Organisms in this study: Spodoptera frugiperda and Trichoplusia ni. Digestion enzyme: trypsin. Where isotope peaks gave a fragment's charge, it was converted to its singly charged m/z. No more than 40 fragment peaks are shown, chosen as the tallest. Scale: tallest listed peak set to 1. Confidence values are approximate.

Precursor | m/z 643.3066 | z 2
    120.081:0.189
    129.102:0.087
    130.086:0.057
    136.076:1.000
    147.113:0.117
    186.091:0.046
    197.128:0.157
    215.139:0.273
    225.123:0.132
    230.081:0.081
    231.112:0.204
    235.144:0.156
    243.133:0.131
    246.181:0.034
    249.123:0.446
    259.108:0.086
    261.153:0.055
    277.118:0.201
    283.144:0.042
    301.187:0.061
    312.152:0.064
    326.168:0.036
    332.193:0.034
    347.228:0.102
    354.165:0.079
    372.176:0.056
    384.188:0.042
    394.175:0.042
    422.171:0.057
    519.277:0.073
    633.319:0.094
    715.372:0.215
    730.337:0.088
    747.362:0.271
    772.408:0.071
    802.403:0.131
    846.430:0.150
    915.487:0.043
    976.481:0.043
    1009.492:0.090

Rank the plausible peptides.
EFYVNNGDTVK
Est. probability: 0.99

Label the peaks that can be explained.
120.081: immonium F | 129.102: y1-18 | 130.086: y1-17 | 136.076: immonium Y | 147.113: y1 | 246.181: y2 | 249.123: a2 | 259.108: b2-18 | 277.118: b2 | 347.228: y3 | 422.171: b3-18 | 519.277: y5 | 633.319: y6 | 730.337: y7-17 | 747.362: y7 | 846.430: y8 | 1009.492: y9

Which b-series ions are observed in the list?
b2.

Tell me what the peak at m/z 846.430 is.
The peak at m/z 846.430 is y8: the last 8 residues (VNNGDTVK), charge 1+.